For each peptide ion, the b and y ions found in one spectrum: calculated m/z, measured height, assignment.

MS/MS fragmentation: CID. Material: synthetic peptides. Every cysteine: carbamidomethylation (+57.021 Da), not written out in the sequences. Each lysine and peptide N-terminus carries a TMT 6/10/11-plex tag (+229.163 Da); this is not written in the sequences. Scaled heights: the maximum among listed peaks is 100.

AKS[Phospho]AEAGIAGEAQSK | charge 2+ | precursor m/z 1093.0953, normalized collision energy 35
1884.983 = 5 [y14]
1809.915 = 6 [b14]
1594.824 = 11 [b12]
1527.725 = 12 [y13]
1523.787 = 33 [b11]
1394.745 = 12 [b10]
1360.727 = 69 [y12]
1337.723 = 31 [b9]
1289.690 = 27 [y11]
1266.686 = 49 [b8]
1160.647 = 88 [y10]
1153.602 = 10 [b7]
1032.589 = 81 [y8]
1025.543 = 60 [b5]
942.995 = 28 [y14²⁺]
919.505 = 83 [y7]
905.461 = 63 [b14²⁺]
896.501 = 12 [b4]
848.468 = 100 [y6]
825.464 = 20 [b3]
797.916 = 42 [b12²⁺]
791.446 = 14 [y5]
764.366 = 6 [y13²⁺]
762.397 = 11 [b11²⁺]
697.876 = 5 [b10²⁺]
669.365 = 5 [b9²⁺]
662.403 = 52 [y4]
658.465 = 50 [b2]
645.349 = 14 [y11²⁺]
633.847 = 20 [b8²⁺]
591.366 = 27 [y3]
577.305 = 15 [b7²⁺]
516.798 = 1 [y8²⁺]
463.308 = 37 [y2]
460.256 = 2 [y7²⁺]
376.276 = 69 [y1]

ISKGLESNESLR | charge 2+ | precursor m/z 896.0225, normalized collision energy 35
1616.926 = 33 [b11]
1503.842 = 13 [b10]
1448.791 = 43 [y11]
1416.810 = 43 [b9]
1361.759 = 11 [y10]
1287.767 = 27 [b8]
1173.724 = 10 [b7]
1086.692 = 66 [b6]
1004.501 = 58 [y9]
957.650 = 27 [b5]
947.479 = 7 [y8]
844.566 = 21 [b4]
834.395 = 25 [y7]
808.967 = 63 [b11²⁺]
787.544 = 38 [b3]
752.425 = 55 [b10²⁺]
724.899 = 63 [y11²⁺]
708.909 = 29 [b9²⁺]
705.353 = 100 [y6]
681.383 = 8 [y10²⁺]
644.387 = 25 [b8²⁺]
618.321 = 13 [y5]
587.366 = 4 [b7²⁺]
543.850 = 14 [b6²⁺]
504.278 = 4 [y4]
474.243 = 13 [y8²⁺]
430.286 = 8 [b2]
375.235 = 26 [y3]
343.254 = 17 [b1]

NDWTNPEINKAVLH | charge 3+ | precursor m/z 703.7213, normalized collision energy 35
1249.747 = 4 [y9]
1199.589 = 2 [b8]
1086.505 = 6 [b7]
1023.651 = 3 [y7]
977.544 = 100 [b13²⁺]
957.463 = 1 [b6]
921.002 = 87 [b12²⁺]
910.567 = 10 [y6]
883.475 = 3 [y13²⁺]
871.467 = 38 [b11²⁺]
860.410 = 30 [b5]
835.949 = 20 [b10²⁺]
825.962 = 6 [y12²⁺]
796.524 = 3 [y5]
746.367 = 8 [b4]
732.922 = 4 [y11²⁺]
682.398 = 34 [y10²⁺]
645.319 = 14 [b3]
625.377 = 15 [y9²⁺]
576.851 = 2 [y8²⁺]
512.329 = 6 [y7²⁺]
459.240 = 10 [b2]
455.787 = 3 [y6²⁺]
439.266 = 4 [y4]
398.766 = 2 [y5²⁺]
368.229 = 2 [y3]
344.213 = 2 [b1]
269.161 = 8 [y2]

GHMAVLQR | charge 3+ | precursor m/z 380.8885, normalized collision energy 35
725.397 = 2 [b5]
717.408 = 4 [y6]
626.328 = 6 [b4]
586.367 = 49 [y5]
555.291 = 5 [b3]
515.330 = 85 [y4]
483.773 = 5 [b7²⁺]
427.737 = 5 [y7²⁺]
424.251 = 99 [b2]
419.744 = 5 [b6²⁺]
416.262 = 54 [y3]
363.202 = 60 [b5²⁺]
359.207 = 49 [y6²⁺]
313.668 = 100 [b4²⁺]
303.178 = 20 [y2]
293.687 = 2 [y5²⁺]
287.192 = 2 [b1]
278.149 = 55 [b3²⁺]
258.169 = 5 [y4²⁺]
212.629 = 12 [b2²⁺]
208.634 = 2 [y3²⁺]
175.119 = 12 [y1]

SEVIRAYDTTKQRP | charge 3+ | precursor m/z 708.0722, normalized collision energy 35
1308.711 = 4 [y9]
1163.626 = 28 [b8]
1074.610 = 2 [y7]
959.584 = 66 [y6]
926.022 = 9 [b12²⁺]
903.507 = 4 [y13²⁺]
861.993 = 4 [b11²⁺]
858.536 = 2 [y5]
838.986 = 21 [y12²⁺]
814.498 = 2 [b5]
789.452 = 4 [y11²⁺]
683.364 = 6 [b10²⁺]
658.397 = 17 [b4]
654.859 = 8 [y9²⁺]
632.840 = 4 [b9²⁺]
619.341 = 11 [y8²⁺]
582.317 = 100 [b8²⁺]
545.313 = 9 [b3]
537.809 = 2 [y7²⁺]
524.803 = 4 [b7²⁺]
480.295 = 60 [y6²⁺]
446.245 = 9 [b2]
443.271 = 2 [b6²⁺]
407.753 = 9 [b5²⁺]
400.230 = 4 [y3]
317.202 = 2 [b1]

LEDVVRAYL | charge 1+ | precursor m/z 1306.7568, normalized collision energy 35
1175.662 = 34 [b8]
1012.599 = 11 [b7]
964.510 = 6 [y8]
941.562 = 35 [b6]
835.467 = 49 [y7]
785.461 = 20 [b5]
720.440 = 100 [y6]
686.392 = 19 [b4]
621.372 = 7 [y5]
587.324 = 44 [b3]
522.303 = 2 [y4]
472.297 = 7 [b2]